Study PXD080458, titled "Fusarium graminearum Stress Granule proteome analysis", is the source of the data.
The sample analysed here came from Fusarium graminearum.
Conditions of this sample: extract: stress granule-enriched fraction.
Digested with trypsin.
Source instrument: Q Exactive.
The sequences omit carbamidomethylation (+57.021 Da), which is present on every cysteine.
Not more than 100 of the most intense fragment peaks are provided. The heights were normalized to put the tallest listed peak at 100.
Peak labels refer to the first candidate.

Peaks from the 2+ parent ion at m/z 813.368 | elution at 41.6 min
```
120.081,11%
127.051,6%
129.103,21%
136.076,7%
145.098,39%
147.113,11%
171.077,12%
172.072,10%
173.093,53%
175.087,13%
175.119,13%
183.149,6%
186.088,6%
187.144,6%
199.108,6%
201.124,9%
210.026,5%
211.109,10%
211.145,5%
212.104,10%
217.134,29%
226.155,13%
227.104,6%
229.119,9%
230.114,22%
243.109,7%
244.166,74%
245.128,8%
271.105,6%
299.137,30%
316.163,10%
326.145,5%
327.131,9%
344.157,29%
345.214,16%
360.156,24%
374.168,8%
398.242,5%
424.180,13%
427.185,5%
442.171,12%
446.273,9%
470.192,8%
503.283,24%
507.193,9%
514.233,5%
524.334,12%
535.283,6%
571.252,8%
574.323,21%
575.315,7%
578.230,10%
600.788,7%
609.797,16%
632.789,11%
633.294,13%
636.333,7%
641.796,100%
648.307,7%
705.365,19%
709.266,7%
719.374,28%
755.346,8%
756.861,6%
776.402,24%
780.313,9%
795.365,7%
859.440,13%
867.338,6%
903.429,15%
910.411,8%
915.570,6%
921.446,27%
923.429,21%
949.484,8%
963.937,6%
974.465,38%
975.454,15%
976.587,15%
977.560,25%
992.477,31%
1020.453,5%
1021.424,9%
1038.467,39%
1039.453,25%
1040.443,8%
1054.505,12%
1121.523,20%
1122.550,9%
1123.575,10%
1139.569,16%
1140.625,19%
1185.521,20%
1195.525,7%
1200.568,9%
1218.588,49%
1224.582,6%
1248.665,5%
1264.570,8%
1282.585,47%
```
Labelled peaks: {"147.11": "y1", "244.17": "y2", "345.21": "y3", "503.28": "y5", "574.32": "y6", "705.37": "y7", "776.40": "y8", "923.43": "y9", "1038.47": "y10", "1185.52": "y11", "1282.59": "y12", "641.80": "y12^2", "173.09": "b2", "230.11": "b3", "344.16": "b4", "129.10": "y1-H2O", "226.16": "y2-H2O", "398.24": "y4-H2O", "859.44": "y9-CH4SO", "974.47": "y10-CH4SO", "1020.45": "y10-H2O", "1218.59": "y12-CH4SO", "1264.57": "y12-H2O", "609.80": "y12-CH4SO^2", "632.79": "y12-H2O^2", "212.10": "b3-H2O", "326.15": "b4-H2O", "327.13": "b4-NH3", "424.18": "b5-NH3", "571.25": "b6-NH3", "145.10": "a2", "316.16": "a4", "172.07": "GN internal", "199.11": "TP internal", "217.13": "PF-CO internal", "243.11": "AGN internal", "245.13": "PF internal", "360.16": "PFD internal", "507.19": "PFDM(+15.99) internal", "578.23": "PFDM(+15.99)A internal", "709.27": "PFDM(+15.99)AM internal", "120.08": "imm F", "633.29": "y12-H2O^2 13C"}
Interpretation: TAGNPFDM(+15.99)AMASATPK
Confidence in the match: near certain
Mods: oxidation on M8; Chemical formula: C68H108N18O24S2; Calculated mass: 1624.7225 Da; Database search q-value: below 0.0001; Protein match: Uncharacterized protein (FUG_LOCUS104012, A0A2H3G4X7); Stretches of unproven order: T1-A2, S12-A13